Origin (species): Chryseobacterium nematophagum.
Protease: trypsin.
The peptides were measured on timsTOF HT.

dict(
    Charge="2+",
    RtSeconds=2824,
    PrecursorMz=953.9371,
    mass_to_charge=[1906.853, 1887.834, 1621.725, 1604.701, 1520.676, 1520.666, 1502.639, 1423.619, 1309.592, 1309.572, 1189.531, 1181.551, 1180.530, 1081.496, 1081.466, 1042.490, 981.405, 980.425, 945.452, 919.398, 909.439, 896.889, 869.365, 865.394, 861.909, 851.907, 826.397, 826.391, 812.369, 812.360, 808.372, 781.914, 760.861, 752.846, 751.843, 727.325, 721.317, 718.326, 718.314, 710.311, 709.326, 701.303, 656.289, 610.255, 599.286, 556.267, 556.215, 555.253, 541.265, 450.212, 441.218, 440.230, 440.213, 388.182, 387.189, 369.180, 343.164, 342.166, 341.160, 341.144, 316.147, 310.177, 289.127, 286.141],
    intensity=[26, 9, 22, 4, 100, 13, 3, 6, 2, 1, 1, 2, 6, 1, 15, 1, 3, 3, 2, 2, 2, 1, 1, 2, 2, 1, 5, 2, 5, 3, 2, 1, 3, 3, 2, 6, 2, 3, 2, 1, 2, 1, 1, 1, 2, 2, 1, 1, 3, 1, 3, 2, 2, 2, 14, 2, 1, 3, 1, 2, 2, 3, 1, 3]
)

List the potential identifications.
ADVTPNEVTDFYNMYK (very strong)

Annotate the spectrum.
310.177 y2 +YK; 441.218 y3 +M; 555.253 y4 +N; 718.326 y5 +Y; 865.394 y6 +F; 980.425 y7 +D; 1081.466 y8 +T; 1180.530 y9 +V; 1309.572 y10 +E; 1423.619 y11 +N; 1520.676 y12 +P; 1621.725 y13 +T; 286.141 b3 +ADV; 387.189 b4 +T; 727.325 b7 +PNE; 826.397 b8 +V; 1189.531 b11 +TDF; 701.303 y5-NH3; 751.843 y12-H2O++; 1604.701 y13-NH3; 851.907 y14-H2O++; 369.180 b4-H2O; 709.326 b7-H2O; 710.311 b7-NH3; 909.439 b9-H2O; 1906.853 p; 341.144 internal PNE; 343.164 internal NEV; 440.213 internal PNEV; 541.265 internal PNEVT; 656.289 internal PNEVTD

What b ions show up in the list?
b3, b4, b7, b8 and b11.

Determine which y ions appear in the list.
y2, y3, y4, y5, y6, y7, y8, y9, y10, y11, y12 and y13.

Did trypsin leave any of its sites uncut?
No missed sites.

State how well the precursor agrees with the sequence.
That is an error of +7.4 ppm, since the calculated m/z is 953.9300.